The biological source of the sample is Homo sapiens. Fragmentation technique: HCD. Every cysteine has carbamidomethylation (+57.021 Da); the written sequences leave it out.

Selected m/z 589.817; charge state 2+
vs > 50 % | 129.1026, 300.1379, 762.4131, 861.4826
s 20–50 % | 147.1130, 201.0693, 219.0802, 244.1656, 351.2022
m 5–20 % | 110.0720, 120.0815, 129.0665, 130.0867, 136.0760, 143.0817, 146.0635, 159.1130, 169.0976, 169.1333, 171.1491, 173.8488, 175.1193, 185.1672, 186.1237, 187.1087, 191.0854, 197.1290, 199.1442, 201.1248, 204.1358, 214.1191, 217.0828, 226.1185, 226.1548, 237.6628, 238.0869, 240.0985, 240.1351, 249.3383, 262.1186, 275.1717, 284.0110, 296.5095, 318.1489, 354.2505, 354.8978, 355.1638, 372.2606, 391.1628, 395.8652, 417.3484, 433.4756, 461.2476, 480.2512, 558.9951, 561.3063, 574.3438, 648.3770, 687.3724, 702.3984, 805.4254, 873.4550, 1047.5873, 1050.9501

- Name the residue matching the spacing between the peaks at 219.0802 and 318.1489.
  The residue mass of valine (V) is 99.0684, which matches the gap of 99.0687.

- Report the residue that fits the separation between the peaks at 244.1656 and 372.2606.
  gap=128.0950; residue=lysine (K); residue mass=128.0950

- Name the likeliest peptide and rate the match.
  MSVVNFEKPK
Chance of being right: 99%

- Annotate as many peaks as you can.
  {"immonium F": 120.0815, "y(1)-H2O": 129.1026, "y(1)-NH3": 130.0867, "y(1)": 147.1130, "int. SV-CO": 159.1130, "int. SV-H2O": 169.0976, "int. VV-CO": 171.1491, "int. VN-CO": 186.1237, "int. SV": 187.1087, "a(2)": 191.0854, "int. VV": 199.1442, "b(2)-H2O": 201.0693, "int. VN": 214.1191, "b(2)": 219.0802, "y(2)-H2O": 226.1548, "y(2)": 244.1656, "int. NF": 262.1186, "b(3)-H2O": 300.1379, "b(3)": 318.1489, "y(3)-H2O": 354.2505, "y(3)": 372.2606, "int. NFE": 391.1628, "y(5)": 648.3770, "y(6)": 762.4131, "y(7)": 861.4826, "y(9)": 1047.5873}

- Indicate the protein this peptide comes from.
  Large ribosomal subunit protein bL9m (MRPL9, Q9BYD2), residues 235 to 244.

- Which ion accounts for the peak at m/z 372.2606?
  The peak at m/z 372.2606 is the ion y(3), which here means the last 3 residues (KPK), charge 1+.

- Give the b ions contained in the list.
  b2 and b3.

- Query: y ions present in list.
  y1, y2, y3, y5, y6, y7 and y9.